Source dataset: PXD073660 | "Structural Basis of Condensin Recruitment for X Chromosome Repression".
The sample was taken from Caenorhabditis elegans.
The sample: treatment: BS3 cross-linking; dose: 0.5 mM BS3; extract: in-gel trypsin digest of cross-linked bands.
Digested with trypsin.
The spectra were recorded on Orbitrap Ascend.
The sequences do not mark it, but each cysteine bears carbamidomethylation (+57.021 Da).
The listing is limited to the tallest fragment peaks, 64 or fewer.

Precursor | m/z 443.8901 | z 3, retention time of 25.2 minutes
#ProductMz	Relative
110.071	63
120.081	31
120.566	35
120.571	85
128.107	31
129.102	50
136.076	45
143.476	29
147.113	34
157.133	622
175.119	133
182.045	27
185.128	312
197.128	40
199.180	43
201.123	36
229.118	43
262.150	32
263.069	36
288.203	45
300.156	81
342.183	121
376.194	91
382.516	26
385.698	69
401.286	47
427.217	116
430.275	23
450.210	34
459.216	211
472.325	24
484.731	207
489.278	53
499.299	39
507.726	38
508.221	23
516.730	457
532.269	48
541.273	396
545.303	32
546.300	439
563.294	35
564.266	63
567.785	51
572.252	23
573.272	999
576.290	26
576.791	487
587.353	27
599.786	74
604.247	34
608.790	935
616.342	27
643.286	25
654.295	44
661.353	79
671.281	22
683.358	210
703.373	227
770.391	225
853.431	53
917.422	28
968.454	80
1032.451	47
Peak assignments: 175.119 y1 +R, 262.150 y2 +S, 376.194 y3 +N, 489.278 y4 +I, 546.300 y5 +G, 683.358 y6 +H, 342.183 y6 2+, 770.391 y7 +S, 385.698 y7 2+, 917.422 y8 +M(ox), 459.216 y8 2+, 1032.451 y9 +D, 516.730 y9 2+, 573.272 y10 2+ +L, 382.516 y10 3+, 608.790 y11 2+ +A, 185.128 b2 +IA, 853.431 y8-CH4SO, 427.217 y8-CH4SO 2+, 450.210 y8-H2O 2+, 968.454 y9-CH4SO, 484.731 y9-CH4SO 2+, 507.726 y9-H2O 2+, 508.221 y9-NH3 2+, 541.273 y10-CH4SO 2+, 564.266 y10-H2O 2+, 576.791 y11-CH4SO 2+, 599.786 y11-H2O 2+, 157.133 a2, 201.123 internal LD-CO, 229.118 internal LD, 263.069 internal DM(ox), 300.156 internal ALD, 110.071 H immonium
Candidate sequences: {"IALDM(ox)SHGINSR": "near certain"}
Elemental formula: C54H92N18O19S
Calculated mass: 1328.6507 Da
Precursor mass error: -1.7 ppm
Explained intensity: 84%
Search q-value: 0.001
Organism: Caenorhabditis elegans
Specificity: one end was not made by the enzyme
Stretches of unproven order: none